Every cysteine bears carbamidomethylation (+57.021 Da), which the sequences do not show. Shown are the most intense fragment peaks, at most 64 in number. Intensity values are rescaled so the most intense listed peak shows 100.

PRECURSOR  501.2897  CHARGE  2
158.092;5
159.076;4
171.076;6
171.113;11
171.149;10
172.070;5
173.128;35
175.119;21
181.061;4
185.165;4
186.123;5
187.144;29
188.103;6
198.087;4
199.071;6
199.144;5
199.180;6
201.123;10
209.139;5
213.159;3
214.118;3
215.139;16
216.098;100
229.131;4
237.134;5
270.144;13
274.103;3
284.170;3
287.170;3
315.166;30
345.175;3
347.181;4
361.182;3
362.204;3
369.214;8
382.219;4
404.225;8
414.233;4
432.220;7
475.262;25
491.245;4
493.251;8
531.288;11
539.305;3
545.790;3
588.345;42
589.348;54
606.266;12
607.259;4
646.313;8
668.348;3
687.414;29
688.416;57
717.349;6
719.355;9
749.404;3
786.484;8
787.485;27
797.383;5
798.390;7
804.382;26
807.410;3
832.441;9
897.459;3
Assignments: 158.092 is y1-17 | 175.119 is y1 | 188.103 is a2 | 198.087 is b2-18 | 199.071 is b2-17 | 216.098 is b2 | 229.131 is y2-17 | 287.170 is a3 | 315.166 is b3 | 404.225 is y4 | 414.233 is b4 | 475.262 is y5 | 588.345 is y6 | 687.414 is y7 | 786.484 is y8
Peptide: TNVVIASAAR
Estimated confidence: very high, 99%
Mods: none
Share of listed intensity explained: 38%
Cleavages seen: 6 of 9
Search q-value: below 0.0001
Source protein: Acetyl-CoA acetyltransferase (phbA, Q5LXA8)
Residues: 2-11
Further peaks fit a co-eluting peptide: AVLIDENTK [z=2] - 171.113 is b2 | 362.204 is y3 | 491.245 is y4 | 719.355 is y6 | 832.441 is y7

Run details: Organisms in this study: Alteromonas macleodii and Ruegeria pomeroyi DSS-3. The sample: strain: DSS-3; material: cells; medium: acetate. Proteins were proteolysed with trypsin. The mass spectrometer used for acquisition was Orbitrap Fusion.